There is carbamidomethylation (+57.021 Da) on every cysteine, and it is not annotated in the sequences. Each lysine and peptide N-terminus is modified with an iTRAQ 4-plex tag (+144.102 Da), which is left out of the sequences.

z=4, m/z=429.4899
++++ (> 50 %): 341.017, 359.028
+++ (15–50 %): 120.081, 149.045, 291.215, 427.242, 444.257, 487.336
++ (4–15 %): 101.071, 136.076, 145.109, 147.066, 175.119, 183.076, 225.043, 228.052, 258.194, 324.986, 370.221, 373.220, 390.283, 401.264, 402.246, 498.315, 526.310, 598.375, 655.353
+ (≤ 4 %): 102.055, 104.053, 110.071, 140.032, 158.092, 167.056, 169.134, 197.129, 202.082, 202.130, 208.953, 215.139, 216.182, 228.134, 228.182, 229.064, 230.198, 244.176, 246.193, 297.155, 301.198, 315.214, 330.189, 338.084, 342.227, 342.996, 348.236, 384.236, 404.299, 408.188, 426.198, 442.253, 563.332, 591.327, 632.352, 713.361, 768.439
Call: GPAGVELNSMQPVK, probability 99%
Modified residues: only the fixed ones; Calculated mass: 1713.9327 Da; Matched intensity: 28%; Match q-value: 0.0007; Protein match: Solute carrier family 2, facilitated glucose transporter member 3 (Slc2a3, P32037); Protein positions: 474-487; Organism: Mus musculus
Interpreted peaks:
291.215: y1 +K
390.283: y2 +V
487.336: y3 +P
202.130: b1 +G
370.221: b3 +PA
427.242: b4 +G
526.310: b5 +V
655.353: b6 +E
768.439: b7 +L
342.227: a3
498.315: a5
228.134: internal-AGV
101.071: Imm-Q
102.055: Imm-E
104.053: Imm-M
145.109: intact tag

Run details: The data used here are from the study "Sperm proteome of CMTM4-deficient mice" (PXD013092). The specimen is from Mus musculus. The sample: material: sperm; itraq mix: Cmtm4 knockout and wild type. Digestion enzyme: trypsin. For these measurements the instrument was Q Exactive.